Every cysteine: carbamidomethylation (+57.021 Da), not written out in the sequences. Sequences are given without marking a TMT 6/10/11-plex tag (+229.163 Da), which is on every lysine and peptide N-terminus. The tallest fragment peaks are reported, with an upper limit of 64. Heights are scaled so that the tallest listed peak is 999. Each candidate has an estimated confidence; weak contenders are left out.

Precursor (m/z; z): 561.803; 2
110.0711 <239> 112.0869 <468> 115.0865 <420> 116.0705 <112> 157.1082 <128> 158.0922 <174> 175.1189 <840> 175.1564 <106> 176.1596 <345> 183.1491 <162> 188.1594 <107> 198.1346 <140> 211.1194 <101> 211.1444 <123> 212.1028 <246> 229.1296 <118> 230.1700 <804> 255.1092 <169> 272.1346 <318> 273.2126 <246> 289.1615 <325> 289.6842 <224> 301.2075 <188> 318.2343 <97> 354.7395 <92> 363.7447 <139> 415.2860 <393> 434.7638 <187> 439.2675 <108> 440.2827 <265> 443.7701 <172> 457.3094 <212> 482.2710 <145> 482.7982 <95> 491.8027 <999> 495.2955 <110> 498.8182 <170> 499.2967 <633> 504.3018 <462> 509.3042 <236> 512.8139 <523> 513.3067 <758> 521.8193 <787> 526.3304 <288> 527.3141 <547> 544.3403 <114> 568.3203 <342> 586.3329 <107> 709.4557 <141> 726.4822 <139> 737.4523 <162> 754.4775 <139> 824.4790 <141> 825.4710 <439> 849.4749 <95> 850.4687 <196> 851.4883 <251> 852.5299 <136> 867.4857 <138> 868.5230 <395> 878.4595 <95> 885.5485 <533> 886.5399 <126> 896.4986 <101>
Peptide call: ARS[Phospho]PINR
Confidence: 0.99
Close rivals: n/a
PTMs: phosphorylation on S3 | Molecular formula: C41[13C]4H81N15[15N]O15P | Theoretical neutral mass: 1121.5909 Da | Explained intensity: 34% | Backbone bonds with an ion: 5 of 6 | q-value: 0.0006 | Source protein: Denticleless protein homolog (DTL, Q9NZJ0) | Organism: Homo sapiens | Precursor neutral mass: 1121.591 Da | Residues the ladder does not order: P4-I5
Assignments:
- 175.1189: y1
- 289.1615: y2
- 499.2967: y4
- 301.2075: b1
- 457.3094: b2
- 157.1082: y1-18
- 158.0922: y1-17
- 272.1346: y2-17
- 482.2710: y4-17
- 568.3203: y5-98
- 440.2827: b2-17
- 526.3304: b3-98
- 273.2126: a1
- 512.8139: parent-98^2
- 112.0869: imm. R-17
- 230.1700: intact tag

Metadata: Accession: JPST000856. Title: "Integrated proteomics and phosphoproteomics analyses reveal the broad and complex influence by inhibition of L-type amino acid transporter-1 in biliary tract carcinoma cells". Biological source: Homo sapiens. Sample details: strain: KKU-100; material: biliary tract cancer cells; extract: IMAC phosphopeptide enrichment. For digestion, trypsin was used. Mass spectrometer used: Q Exactive.